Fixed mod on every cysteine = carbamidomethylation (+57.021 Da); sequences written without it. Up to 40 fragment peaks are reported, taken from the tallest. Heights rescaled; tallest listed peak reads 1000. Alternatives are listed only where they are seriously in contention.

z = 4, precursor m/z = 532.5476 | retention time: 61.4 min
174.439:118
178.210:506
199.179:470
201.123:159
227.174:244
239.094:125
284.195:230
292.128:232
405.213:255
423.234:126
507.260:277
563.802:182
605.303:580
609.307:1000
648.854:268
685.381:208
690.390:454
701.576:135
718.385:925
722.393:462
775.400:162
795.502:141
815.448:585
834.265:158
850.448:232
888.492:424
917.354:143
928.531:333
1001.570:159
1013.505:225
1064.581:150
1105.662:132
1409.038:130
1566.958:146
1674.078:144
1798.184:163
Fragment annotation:
y5 609.307
y6 +L 722.393
y7 +Q 850.448
y8 +Y 1013.505
y8²⁺ 507.260
y9²⁺ +L 563.802
y11²⁺ +GL 648.854
b5 605.303
b6 +I 718.385
b8 +LG 888.492
b9 +L 1001.570
a6 690.390
internal IL-CO 199.179
internal IL 227.174
internal LGI 284.195
internal YQ 292.128
internal LYQ 405.213
Suggested sequence: YRDLGILGLLYQLPEHAR (prob. 0.99)
Modifications: none; Chemical formula: C98H155N27O26; Calculated monoisotopic mass: 2126.1637 Da; Error: -1.1 ppm; Share of listed intensity explained: 64%; Bond coverage: 9 of 17; Neutral mass: 2126.161 Da; Stretches of unproven order: Y1-G5, P14-R18

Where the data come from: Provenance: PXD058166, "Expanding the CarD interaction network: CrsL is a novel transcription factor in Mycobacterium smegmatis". Sample: Mycolicibacterium smegmatis. FLAG pull-downs were used to find interaction partners of the essential transcription factor CarD and of ApeB in Mycobacterium smegmatis. Eluates from CarD-FLAG, ApeB-FLAG and untagged wild-type strains were analysed at exponential and stationary growth phase, one run each. The digestion used trypsin. Mass spectrometer: Orbitrap Fusion Lumos. Fragmentation method: HCD.